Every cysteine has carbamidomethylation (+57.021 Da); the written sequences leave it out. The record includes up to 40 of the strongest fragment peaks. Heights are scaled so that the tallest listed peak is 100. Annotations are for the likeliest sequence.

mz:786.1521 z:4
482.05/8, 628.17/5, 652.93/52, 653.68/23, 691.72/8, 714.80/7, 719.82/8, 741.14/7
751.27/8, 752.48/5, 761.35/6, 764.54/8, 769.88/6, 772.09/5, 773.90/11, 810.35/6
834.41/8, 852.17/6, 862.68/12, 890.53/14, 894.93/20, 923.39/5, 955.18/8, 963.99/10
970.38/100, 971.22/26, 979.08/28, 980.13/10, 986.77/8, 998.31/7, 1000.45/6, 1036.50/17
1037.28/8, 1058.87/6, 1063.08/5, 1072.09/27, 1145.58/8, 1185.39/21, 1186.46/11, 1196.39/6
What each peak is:
ion	m/z
y8++	482.05
y16++	894.93
y18++ +PA	979.08
y18+++	652.93
y19++ +D	1036.50
y19+++	691.72
y20++ +A	1072.09
y21++ +F	1145.58
y22++ +T	1196.39
b7	751.27
b11	1185.39
b19++	998.31
b27+++	970.38
y20-H2O++	1063.08
b8-H2O	834.41
b15-H2O++	761.35
b11 isotope	1186.46
Sequence: SRGFGFVTFADPASVDKVLGQPHHELDSK - fairly high
Modified residues: none
Chemical formula: C141H213N39O43
Theoretical neutral mass: 3140.5679 Da
Precursor mass error: +3.6 ppm
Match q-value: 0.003
From protein: RNA-binding protein Musashi homolog 2 (MSI2, Q96DH6)
Order not fixed by the main ion series: S1-V7, P12-A13, S14-L19, G20-Q21, P22-D27, S28-K29

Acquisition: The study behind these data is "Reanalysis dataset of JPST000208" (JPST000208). Material from Homo sapiens was analysed. Conditions of this sample: material: cultured cells; health: colorectal cancer; mixed cell lines: SW480 (non-metastatic) and SW620 (metastatic). Cleavage enzyme: trypsin. Source instrument: LTQ Orbitrap Velos. The fragment scans are low resolution (about ±0.5 m/z).